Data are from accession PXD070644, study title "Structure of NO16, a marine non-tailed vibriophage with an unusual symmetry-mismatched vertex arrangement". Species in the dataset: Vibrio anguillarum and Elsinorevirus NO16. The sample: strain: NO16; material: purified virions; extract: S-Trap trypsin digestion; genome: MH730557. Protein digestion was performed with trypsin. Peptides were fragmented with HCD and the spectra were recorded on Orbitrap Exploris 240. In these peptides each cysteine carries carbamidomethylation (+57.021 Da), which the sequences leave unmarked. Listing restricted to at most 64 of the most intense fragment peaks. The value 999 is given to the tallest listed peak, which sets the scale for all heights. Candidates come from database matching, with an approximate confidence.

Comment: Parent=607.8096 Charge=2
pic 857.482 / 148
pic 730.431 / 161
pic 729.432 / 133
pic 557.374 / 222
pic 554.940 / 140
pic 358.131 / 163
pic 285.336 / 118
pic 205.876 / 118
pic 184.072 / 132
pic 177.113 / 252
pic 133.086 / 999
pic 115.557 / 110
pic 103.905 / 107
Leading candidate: NNEQGDVAIVR
How sure: 90%
Mods: none | Molecular formula: C49H83N17O19 | Monoisotopic mass: 1213.6051 Da | Cleavages seen: 3 of 10 | Source protein: oxoglutarate dehydrogenase (succinyl-transferring) (sucA, A0ABR9Z251)
Ions assigned: 358.13 -> b3, 557.37 -> y5, 729.43 -> y7, 857.48 -> y8